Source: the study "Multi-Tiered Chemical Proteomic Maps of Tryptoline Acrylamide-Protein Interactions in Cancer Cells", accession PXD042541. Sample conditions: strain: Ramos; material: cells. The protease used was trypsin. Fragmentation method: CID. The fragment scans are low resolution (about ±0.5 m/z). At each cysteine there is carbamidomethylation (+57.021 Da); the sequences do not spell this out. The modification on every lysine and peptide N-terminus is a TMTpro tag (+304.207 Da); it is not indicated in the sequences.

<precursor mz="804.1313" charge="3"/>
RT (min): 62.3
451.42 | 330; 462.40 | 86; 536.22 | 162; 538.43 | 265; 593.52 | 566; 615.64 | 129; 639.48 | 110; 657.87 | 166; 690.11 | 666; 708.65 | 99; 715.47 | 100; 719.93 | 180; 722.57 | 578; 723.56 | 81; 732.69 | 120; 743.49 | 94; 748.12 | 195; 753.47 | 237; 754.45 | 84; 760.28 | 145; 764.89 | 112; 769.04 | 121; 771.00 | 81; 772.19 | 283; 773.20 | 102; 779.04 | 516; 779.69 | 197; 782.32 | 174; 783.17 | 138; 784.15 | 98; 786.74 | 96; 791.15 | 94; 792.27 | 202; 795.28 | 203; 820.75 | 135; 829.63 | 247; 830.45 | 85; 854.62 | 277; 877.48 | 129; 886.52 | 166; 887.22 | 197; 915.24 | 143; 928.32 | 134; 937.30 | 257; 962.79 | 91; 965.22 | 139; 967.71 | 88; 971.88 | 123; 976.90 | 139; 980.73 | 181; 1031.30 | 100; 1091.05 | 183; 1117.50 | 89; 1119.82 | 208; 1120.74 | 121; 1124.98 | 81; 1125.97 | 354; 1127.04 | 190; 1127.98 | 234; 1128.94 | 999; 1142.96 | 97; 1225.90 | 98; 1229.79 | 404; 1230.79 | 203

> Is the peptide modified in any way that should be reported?
The answer is no.

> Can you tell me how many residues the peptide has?
13 residues in total.

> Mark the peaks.
451.42 = y1, 462.40 = b3++, 538.43 = y2, 593.52 = b5++, 639.48 = y3, 657.87 = b6++, 722.57 = b7++, 753.47 = y4, 754.45 = y4 iso1, 779.04 = b8++, 829.63 = b9++, 854.62 = y5, 886.52 = b10++, 937.30 = b11++, 967.71 = y6, 980.73 = b12++, 1225.90 = y8

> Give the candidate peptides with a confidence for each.
KSVFDEELTNTSK (confidence 0.99)